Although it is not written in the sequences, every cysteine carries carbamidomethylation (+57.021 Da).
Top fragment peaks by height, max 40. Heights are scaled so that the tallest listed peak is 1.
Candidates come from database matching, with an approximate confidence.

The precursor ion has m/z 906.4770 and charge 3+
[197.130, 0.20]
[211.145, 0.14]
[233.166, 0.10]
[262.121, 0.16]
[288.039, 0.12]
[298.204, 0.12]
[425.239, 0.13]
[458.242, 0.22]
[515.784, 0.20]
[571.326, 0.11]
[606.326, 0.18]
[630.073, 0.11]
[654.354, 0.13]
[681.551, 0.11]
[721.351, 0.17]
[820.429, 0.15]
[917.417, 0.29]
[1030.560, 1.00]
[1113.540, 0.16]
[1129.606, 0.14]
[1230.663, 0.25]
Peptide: DKDTTNELPVFNLTVPLVDNTMLK
Match confidence: 0.90
Modifications: none; Elemental formula: C120H197N29O40S; Precursor mass error: +3.6 ppm; Backbone bonds with an ion: 8 of 23; Order not fixed by the main ion series: D1-L8, P9-V10, F11-L13, P16-L17, N20-K24
Interpreted peaks:
y9	1030.560
b8	917.417
y11	1230.663
int PVFN	458.242
int PV	197.130
y9++	515.784
y5	606.326
y6	721.351
b10	1113.540
y7	820.429
y10	1129.606
int LP	211.145
int PLVD	425.239

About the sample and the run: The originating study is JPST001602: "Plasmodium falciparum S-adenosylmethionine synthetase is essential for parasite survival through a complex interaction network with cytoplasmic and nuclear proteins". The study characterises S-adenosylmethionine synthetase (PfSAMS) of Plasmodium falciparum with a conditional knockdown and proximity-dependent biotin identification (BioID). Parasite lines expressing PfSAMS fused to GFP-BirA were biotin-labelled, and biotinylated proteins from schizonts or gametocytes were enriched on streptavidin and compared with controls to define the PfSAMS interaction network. Experimental condition: organism: Plasmodium falciparum; strain: NF54; extract: streptavidin pull-down of biotinylated proteins; method: nanoLC-MS/MS Orbitrap Exploris 480 DDA positive mode. Protein cleavage by trypsin. Ion dissociation was performed by HCD.